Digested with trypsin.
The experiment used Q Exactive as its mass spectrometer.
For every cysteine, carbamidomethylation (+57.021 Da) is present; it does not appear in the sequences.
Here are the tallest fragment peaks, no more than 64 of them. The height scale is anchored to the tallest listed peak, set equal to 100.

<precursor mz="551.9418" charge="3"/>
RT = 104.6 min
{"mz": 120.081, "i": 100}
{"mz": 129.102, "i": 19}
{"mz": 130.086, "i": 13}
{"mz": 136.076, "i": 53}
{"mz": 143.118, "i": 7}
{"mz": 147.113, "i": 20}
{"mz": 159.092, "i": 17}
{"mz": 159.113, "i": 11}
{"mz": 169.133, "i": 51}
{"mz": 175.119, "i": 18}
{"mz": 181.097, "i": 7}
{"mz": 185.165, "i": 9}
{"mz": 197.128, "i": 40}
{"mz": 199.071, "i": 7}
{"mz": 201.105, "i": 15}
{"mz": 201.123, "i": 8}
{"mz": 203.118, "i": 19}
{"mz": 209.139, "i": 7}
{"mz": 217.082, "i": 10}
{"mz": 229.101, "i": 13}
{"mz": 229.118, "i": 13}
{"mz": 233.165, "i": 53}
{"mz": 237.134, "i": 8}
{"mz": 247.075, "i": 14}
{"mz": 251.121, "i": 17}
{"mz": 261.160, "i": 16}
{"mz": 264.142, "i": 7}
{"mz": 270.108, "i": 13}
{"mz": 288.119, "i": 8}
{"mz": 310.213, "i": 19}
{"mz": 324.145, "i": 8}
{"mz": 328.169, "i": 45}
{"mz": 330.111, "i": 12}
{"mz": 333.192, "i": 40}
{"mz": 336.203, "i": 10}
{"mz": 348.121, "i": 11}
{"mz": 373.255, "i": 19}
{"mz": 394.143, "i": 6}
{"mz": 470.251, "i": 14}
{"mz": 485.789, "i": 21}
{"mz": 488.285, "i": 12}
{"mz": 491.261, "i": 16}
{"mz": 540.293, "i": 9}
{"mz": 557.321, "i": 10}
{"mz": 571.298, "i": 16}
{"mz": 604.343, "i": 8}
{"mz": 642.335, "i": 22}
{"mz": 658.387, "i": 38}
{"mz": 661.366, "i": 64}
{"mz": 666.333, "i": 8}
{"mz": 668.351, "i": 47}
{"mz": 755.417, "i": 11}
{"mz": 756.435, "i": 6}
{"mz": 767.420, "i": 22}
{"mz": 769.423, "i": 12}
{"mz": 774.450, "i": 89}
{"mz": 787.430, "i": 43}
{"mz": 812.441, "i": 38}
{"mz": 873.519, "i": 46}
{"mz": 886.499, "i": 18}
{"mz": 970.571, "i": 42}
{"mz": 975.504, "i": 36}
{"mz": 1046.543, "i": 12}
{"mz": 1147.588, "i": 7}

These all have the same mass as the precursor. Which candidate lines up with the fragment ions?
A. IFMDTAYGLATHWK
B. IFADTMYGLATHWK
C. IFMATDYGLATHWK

Best fit: A
Matched b and y ions by option: 11 for A, 9 for B and 9 for C.

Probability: 99%
What each peak is: 120.081: immonium F | 233.165: a2 | 136.076: immonium Y | 333.192: y2 | 812.441: y7 | 975.504: y8 | 642.335: y5 | 147.113: y1 | 129.102: y1-H2O | 159.092: immonium W | 261.160: b2 | 571.298: y4 | 470.251: y3 | 130.086: y1-NH3 | 270.108: int(DTA-H2O) | 1046.543: y9 | 330.111: int(MDT-H2O) | 348.121: int(MDT) | 755.417: y6 | 288.119: int(DTA) | 1147.588: y10 | 394.143: int(FMD)